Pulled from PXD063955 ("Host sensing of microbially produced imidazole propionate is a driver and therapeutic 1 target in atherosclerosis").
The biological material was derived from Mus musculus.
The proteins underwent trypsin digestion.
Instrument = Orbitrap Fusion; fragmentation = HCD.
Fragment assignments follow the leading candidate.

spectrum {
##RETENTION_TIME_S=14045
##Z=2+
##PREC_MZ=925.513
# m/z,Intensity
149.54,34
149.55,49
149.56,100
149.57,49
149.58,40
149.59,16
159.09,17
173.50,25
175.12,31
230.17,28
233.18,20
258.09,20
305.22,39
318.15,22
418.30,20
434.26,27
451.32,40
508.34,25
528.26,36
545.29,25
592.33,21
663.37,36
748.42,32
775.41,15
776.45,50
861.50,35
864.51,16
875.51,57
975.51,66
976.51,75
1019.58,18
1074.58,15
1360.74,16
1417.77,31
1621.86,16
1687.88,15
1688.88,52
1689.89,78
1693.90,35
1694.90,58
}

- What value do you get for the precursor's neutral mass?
  1849.011 Da, where the mass equals 2 times (m/z − 1.00728).

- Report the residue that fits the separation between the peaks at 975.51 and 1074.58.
  The residue mass of valine (V) is 99.07, which matches the gap of 99.07.

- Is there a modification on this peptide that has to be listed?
  Yes. Modification list: a TMTpro tag on the N-terminus and carbamidomethylation on C12.

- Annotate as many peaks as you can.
  - y1 +R, 175.12
- y4 +PC(+57.02)I, 545.29
- y8, 975.51
- y9 +V, 1074.58
- b1 +(+304.21)-E, 434.26
- b3 +GT, 592.33
- b4 +A, 663.37
- b5 +L, 776.45
- b6 +V, 875.51
- y4-17, 528.26
- int. PYG, 318.15
- tag ion, 305.22
- y8 M+1, 976.51

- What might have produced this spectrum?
  (+304.21)-EGTALVPYGLPC(+57.02)IR, probability 99%

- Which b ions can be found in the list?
  b1, b3, b4, b5 and b6.

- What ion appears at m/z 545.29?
  The peak at m/z 545.29 comes from y4, that is, the last 4 residues (PCIR), charge 1+.

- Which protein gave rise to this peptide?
  Golgi-specific brefeldin A-resistance guanine nucleotide exchange factor 1 (Gbf1, Q6DFZ1), residues 392 to 405.